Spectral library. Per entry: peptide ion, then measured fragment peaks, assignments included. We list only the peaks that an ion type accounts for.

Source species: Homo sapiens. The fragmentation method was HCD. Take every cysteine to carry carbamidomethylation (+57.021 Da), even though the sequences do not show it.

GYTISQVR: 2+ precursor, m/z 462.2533
136.08 <3619> immonium Y
175.12 <1296> y1
187.14 <1994> int(TI-CO)
193.10 <6227> a2
197.13 <531> int(TI-H2O)
215.14 <509> int(TI)
221.09 <1952> b2
257.16 <417> y2-NH3
274.19 <494> y2
304.13 <1440> b3-H2O
322.14 <1430> b3
343.20 <1582> y6-H2O++
402.25 <1052> y3
424.74 <477> y7-H2O++
453.25 <794> parent-H2O++
489.28 <10000> y4
602.36 <4238> y5
685.40 <430> y6-H2O
703.41 <6803> y6
Match confidence: very strong, 99%

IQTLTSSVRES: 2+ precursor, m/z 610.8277
101.07 <289> immonium Q
187.14 <502> int(TL-CO)
197.13 <247> int(TL-H2O)
212.10 <357> int(QT-H2O)
214.16 <456> a2
215.14 <503> int(TL)
225.12 <1915> b2-NH3
230.11 <421> int(QT)
242.15 <4978> b2
325.19 <1398> b3-H2O
326.17 <213> b3-NH3
343.20 <1757> b3
391.19 <595> y3
438.27 <289> b4-H2O
481.25 <613> y9-H2O++
490.27 <783> y4
545.28 <1385> y10-H2O++
577.29 <1120> y5
601.82 <392> parent-H2O++
602.32 <477> parent-H2O++ iso1
664.33 <2817> y6
747.36 <231> y7-H2O
765.37 <5205> y7
878.46 <2673> y8
961.49 <671> y9-H2O
979.51 <10000> y9
1090.54 <746> y10-NH3
1107.56 <483> y10
Match confidence: very strong, 99%